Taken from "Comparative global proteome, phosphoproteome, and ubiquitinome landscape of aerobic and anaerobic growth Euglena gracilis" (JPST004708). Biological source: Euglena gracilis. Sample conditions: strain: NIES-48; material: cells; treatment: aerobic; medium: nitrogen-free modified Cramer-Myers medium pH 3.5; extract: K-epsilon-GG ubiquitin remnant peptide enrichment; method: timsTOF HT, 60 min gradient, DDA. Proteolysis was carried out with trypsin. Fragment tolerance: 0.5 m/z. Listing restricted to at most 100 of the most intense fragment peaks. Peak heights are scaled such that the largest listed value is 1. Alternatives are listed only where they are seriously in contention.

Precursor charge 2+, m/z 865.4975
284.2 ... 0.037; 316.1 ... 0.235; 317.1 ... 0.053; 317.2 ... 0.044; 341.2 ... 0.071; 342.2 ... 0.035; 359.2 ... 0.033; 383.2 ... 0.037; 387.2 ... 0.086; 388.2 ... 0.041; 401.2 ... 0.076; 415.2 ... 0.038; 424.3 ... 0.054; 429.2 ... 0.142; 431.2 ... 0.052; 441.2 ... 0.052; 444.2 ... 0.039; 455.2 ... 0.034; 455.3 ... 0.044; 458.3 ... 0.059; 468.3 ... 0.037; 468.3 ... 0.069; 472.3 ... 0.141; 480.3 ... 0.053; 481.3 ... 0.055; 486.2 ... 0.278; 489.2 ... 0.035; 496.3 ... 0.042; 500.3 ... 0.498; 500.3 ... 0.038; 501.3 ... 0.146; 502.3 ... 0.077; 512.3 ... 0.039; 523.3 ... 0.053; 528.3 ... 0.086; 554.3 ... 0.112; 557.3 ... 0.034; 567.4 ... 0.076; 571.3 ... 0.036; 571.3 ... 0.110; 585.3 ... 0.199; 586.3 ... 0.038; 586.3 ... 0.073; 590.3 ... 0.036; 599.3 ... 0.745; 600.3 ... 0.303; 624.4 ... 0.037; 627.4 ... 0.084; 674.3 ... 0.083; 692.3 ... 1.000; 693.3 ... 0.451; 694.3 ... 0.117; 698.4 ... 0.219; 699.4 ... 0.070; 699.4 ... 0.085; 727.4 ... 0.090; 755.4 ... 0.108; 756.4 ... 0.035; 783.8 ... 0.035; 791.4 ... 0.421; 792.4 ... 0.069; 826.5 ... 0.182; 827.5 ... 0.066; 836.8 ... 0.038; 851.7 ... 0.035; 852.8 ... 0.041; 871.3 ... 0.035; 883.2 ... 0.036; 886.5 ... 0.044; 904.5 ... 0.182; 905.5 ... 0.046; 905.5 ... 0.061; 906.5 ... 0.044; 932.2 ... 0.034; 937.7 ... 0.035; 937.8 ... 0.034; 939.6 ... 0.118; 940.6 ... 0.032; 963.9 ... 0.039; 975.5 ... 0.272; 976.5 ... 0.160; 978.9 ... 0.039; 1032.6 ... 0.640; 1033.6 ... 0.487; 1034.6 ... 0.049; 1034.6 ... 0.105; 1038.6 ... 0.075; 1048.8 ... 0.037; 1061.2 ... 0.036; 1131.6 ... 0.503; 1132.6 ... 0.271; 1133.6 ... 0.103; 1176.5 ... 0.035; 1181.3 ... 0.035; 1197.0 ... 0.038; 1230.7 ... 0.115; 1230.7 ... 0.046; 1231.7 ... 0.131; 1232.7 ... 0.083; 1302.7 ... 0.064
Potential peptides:
1. LAMLAVVGALVPDYLGK	99%
PTMs: none
Molecular formula: C81H136N18O21S
Monoisotopic mass: 1728.9848 Da
Precursor error: -2.5 ppm
Bond coverage: 11 of 16
Residues whose order the peaks leave open: L1-M3, P12-D13, L15-K17
Assignments: y6 = 692.3; b6 = 599.3; y10 = 1032.6; y11 = 1131.6; b5 = 500.3; y10 13C = 1033.6; y6 13C = 693.3; y7 = 791.4; b6 13C = 600.3; y9 = 975.5; y11 13C = 1132.6; b3 = 316.1; b7 = 698.4; y8 = 904.5; b9 = 826.5; y9 13C = 976.5; b4 = 429.2; a5 = 472.3; b10 = 939.6; y12 = 1230.7; a6 = 571.3; b8 = 755.4; a8 = 727.4; y6-H2O = 674.3; a4 = 401.2; b11 = 1038.6; b7 13C = 699.4; y7 13C = 792.4; b9 13C = 827.5; y4 = 480.3; y8 13C = 905.5; y3 = 317.2; y8-H2O = 886.5; b8 13C = 756.4; b10 13C = 940.6